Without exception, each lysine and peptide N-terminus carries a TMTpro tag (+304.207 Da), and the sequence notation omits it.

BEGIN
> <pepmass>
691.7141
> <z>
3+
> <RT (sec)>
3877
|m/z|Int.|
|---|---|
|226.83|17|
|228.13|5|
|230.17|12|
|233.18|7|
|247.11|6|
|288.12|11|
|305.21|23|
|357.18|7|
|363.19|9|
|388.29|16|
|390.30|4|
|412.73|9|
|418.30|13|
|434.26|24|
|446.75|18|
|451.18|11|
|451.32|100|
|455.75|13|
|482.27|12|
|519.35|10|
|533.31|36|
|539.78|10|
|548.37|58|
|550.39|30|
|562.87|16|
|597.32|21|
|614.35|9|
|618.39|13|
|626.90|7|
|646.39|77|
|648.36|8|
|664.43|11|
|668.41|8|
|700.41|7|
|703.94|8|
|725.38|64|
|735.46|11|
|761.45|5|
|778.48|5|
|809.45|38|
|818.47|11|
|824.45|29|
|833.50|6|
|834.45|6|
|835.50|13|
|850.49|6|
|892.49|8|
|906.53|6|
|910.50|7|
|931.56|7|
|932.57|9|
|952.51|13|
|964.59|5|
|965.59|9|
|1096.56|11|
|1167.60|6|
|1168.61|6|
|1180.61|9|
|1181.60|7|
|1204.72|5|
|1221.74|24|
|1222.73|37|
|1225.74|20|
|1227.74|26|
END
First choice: PMIYTADAAGNNVK
Estimated confidence: secure
PTMs: only the fixed ones; Chemical formula: C79[13C]14H151N19[15N]4O27S; Monoisotopic mass: 2072.1222 Da; Error: -0.8 ppm; Explained intensity: 40%; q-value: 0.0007
Fragment matches:
451.32	y1
550.39	y2
664.43	y3
778.48	y4
835.50	y5
906.53	y6
533.31	b2
646.39	b3
809.45	b4
910.50	b5
1096.56	b7
1167.60	b8
761.45	y4-NH3
818.47	y5-NH3
892.49	b5-H2O
618.39	a3
288.12	TAD internal
451.18	YTAD internal
305.21	whole tag
1168.61	b8+i

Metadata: The protein sample was treated with trypsin for digestion. The measurements were made on Orbitrap Fusion Lumos.